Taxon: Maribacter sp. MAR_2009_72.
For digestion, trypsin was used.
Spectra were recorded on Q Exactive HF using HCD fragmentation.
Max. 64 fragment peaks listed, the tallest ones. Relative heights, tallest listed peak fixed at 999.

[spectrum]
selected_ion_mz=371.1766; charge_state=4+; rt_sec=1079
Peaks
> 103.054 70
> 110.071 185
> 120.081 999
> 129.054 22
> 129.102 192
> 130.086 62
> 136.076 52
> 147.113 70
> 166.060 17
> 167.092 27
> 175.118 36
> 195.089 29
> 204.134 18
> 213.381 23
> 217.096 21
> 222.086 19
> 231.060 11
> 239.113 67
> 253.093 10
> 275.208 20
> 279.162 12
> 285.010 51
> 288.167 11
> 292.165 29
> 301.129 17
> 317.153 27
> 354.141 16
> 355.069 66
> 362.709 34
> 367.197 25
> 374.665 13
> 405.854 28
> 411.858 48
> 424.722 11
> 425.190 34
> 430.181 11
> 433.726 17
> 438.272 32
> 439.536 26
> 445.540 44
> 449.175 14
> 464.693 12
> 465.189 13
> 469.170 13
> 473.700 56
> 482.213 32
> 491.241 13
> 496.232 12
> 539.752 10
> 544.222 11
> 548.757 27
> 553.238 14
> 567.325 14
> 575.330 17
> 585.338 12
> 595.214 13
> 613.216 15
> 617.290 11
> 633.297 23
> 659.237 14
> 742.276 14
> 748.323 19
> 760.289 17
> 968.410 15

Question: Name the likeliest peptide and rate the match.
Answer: FTHDDGSFHYKK
Posterior probability: 99%

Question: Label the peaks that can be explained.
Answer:
147.113	y1
275.208	y2
438.272	y3
575.330	y4
288.167	y4^2
433.726	y7^2
491.241	y8^2
548.757	y9^2
617.290	y10^2
411.858	y10^3
445.540	y11^3
760.289	b7
129.102	y1-18
130.086	y1-17
424.722	y7-18^2
539.752	y9-18^2
742.276	b7-18
231.060	int DD
239.113	int TH
253.093	int HD
292.165	int YK
301.129	int HY
354.141	int THD
469.170	int THDD
110.071	immonium H
120.081	immonium F
136.076	immonium Y

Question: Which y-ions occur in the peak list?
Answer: y1, y2, y3, y4, y7, y8, y9, y10 and y11.

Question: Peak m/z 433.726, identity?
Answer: The ion at m/z 433.726 is y7^2, corresponding to the last 7 residues (GSFHYKK), charge 2+.